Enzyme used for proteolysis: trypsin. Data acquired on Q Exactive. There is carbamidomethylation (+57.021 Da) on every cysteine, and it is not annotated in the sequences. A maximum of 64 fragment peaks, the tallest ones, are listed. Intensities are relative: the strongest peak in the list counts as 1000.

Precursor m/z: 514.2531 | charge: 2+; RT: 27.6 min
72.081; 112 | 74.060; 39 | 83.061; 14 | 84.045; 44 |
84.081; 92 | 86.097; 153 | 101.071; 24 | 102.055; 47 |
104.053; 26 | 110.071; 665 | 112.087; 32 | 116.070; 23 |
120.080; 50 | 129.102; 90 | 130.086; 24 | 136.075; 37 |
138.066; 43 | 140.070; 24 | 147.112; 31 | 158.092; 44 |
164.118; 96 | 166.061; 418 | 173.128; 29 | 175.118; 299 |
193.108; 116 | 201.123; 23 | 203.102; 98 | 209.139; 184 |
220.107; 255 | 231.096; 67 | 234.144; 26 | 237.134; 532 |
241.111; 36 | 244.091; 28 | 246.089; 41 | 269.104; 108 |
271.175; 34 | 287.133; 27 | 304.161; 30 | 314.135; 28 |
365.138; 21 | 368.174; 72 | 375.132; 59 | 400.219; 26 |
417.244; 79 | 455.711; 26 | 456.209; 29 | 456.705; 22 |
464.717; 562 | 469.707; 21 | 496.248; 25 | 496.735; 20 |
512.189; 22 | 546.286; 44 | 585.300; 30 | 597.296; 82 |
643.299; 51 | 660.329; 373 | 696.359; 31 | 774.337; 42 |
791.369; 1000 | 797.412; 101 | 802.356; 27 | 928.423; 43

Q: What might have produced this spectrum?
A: VHMNELER
Match probability: 0.99

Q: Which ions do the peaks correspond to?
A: 175.118 is y1, 304.161 is y2, 417.244 is y3, 546.286 is y4, 660.329 is y5, 791.369 is y6, 928.423 is y7, 464.717 is y7++, 237.134 is b2, 368.174 is b3, 158.092 is y1-NH3, 287.133 is y2-NH3, 400.219 is y3-NH3, 643.299 is y5-NH3, 774.337 is y6-NH3, 455.711 is y7-H2O++, 209.139 is a2, 241.111 is int HM-CO, 244.091 is int NE, 246.089 is int MN, 269.104 is int HM, 375.132 is int MNE, 512.189 is int HMNE, 72.081 is Imm-V, 84.045 is Imm-E-H2O, 86.097 is Imm-L/I, 102.055 is Imm-E, 104.053 is Imm-M, 110.071 is Imm-H, 112.087 is Imm-R-NH3, 456.209 is y7-H2O++ M+1

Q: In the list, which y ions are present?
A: y1, y2, y3, y4, y5, y6 and y7.